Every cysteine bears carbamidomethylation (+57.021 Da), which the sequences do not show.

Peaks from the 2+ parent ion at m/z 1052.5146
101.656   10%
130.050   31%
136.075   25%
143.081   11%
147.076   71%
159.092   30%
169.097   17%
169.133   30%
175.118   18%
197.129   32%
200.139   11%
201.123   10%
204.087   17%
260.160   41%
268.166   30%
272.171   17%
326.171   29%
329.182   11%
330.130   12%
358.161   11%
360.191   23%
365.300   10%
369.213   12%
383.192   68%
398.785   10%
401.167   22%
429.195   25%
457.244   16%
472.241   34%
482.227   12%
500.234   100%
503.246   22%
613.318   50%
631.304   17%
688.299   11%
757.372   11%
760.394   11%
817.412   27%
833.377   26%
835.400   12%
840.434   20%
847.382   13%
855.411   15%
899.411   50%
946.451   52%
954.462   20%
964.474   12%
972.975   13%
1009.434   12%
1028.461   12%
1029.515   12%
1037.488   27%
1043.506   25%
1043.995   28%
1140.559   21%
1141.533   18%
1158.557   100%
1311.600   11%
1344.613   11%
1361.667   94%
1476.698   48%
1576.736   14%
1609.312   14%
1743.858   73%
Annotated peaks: 147.076 -> y1; 260.160 -> y2; 503.246 -> y5; 631.304 -> y7; 1158.557 -> y12; 1344.613 -> y14; 143.081 -> b2; 401.167 -> b4; 500.234 -> b5; 613.318 -> b6; 760.394 -> b7; 817.412 -> b8; 946.451 -> b9; 1043.506 -> b10; 130.050 -> y1-NH3; 358.161 -> y3-NH3; 1140.559 -> y12-H2O; 1141.533 -> y12-NH3; 482.227 -> b5-H2O; 472.241 -> a5; 1043.995 -> parent-NH3^2+; 326.171 -> internal-PEV; 330.130 -> internal-AEE; 429.195 -> internal-AEEV
Leading candidate: AAEEVIFGEPEVTTGAAGDLQ
Certainty: 90%
Lower-ranked matches: none found
Mods: none
Elemental formula: C91H142N22O35
Matched intensity: 46%
Cleavages seen: 12 of 20
Residues the ladder does not order: E11-T14, G15-A16, A17-D19

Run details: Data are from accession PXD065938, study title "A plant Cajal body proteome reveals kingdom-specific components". Sample species: Nicotiana benthamiana. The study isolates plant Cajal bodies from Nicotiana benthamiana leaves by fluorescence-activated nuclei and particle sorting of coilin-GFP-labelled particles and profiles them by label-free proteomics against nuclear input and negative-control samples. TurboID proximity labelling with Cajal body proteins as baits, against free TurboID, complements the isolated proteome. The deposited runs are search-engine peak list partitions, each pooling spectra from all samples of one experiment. The peptides result from digestion with trypsin. Fragments with a clear isotope pattern were recalculated as singly charged ions.